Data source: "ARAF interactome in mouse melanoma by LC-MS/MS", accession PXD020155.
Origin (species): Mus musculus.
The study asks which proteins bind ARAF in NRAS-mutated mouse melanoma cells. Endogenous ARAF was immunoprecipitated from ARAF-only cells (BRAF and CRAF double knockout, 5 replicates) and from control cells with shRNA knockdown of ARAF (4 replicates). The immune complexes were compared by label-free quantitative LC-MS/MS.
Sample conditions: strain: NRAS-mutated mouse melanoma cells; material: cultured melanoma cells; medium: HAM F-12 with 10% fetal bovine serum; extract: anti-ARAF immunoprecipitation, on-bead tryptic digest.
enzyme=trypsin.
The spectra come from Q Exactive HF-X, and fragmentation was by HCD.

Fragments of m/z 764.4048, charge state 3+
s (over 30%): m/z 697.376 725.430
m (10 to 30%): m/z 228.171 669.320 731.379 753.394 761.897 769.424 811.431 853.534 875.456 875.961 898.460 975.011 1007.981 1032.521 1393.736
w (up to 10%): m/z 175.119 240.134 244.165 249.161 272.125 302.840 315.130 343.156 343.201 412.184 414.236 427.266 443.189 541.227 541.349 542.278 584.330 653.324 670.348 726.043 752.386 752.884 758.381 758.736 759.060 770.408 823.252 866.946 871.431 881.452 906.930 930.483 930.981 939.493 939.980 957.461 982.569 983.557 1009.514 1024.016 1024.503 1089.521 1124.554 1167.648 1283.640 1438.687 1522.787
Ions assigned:
175.119	y1
228.171	b2
315.130	DAQ internal
343.201	b3
412.184	PEGQ internal
414.236	b4
427.266	y8^2
443.189	DAQQ internal
541.227	PEGQE internal
541.349	y5
584.330	y11^2
653.324	b6-NH3
669.320	PEGQEK internal
670.348	b6
697.376	y13^2
725.430	y7
731.379	y20^3
752.386	b7-NH3
752.884	y14-H2O^2
753.394	y14-NH3^2
758.736	parent-NH3^3
761.897	y14^2
769.424	b7
811.431	y15^2
853.534	y8
875.456	y16^2
875.961	y16^2 13C
881.452	b8-NH3
898.460	b8
930.483	y17-H2O^2
930.981	y17-NH3^2
939.493	y17^2
975.011	y18^2
982.569	y9
1009.514	b19^2
1024.016	y19-NH3^2
1032.521	y19^2
1124.554	b10
1167.648	y11
1393.736	y13
1438.687	b13
1522.787	y14
Best hit: VKDAQQVEPEGQEKPSPAVVR - confident, 99%
Modifications: none
Molecular formula: C98H163N29O34
Error: +0.4 ppm
Explained intensity: 80%
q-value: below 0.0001
Species: Mus musculus
Neutral mass: 2290.193 Da
Stretches of unproven order: P9-E10, G11-Q12, P15-S16, P17-V19